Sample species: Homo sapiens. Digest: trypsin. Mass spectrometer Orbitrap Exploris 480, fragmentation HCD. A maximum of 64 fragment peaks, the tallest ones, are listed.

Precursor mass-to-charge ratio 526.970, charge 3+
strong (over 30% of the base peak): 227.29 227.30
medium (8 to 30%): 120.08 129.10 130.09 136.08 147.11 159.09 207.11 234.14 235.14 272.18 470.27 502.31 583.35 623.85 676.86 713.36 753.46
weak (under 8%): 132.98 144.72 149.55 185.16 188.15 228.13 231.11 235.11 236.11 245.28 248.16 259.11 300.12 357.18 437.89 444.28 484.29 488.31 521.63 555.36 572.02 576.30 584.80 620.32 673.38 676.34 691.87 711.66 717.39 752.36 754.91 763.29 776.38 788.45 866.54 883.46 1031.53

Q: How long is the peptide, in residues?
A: The peptide is 14 residues long.

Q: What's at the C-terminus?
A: K, that is, lysine.

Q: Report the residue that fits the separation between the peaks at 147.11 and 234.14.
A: Between the peaks lies a gap of 87.03, matching serine (S), for which the residue mass is 87.03.

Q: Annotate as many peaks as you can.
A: 147.11 -> y1 +K; 234.14 -> y2 +S; 576.30 -> y5 +NEV; 713.36 -> y6 +H; 357.18 -> y6(2+); 883.46 -> y8 +GI; 470.27 -> b4; 583.35 -> b5 +I; 753.46 -> b7 +LG; 866.54 -> b8 +I; 502.31 -> b9(2+) +H; 623.85 -> b11(2+) +NE; 673.38 -> b12(2+) +V; 129.10 -> y1-H2O; 130.09 -> y1-NH3; 555.36 -> a5

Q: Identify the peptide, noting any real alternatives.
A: ERLAILGIHNEVSK
Match confidence: 99%
Other possibilities: none in contention

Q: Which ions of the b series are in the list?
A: b4, b5, b7, b8, b9, b11 and b12.

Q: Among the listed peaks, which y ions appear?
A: y1, y2, y5, y6 and y8.

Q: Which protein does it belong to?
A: Alpha-actinin-1 (ACTN1, P12814), residues 564 to 577.

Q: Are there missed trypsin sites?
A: 1 skipped, after R2.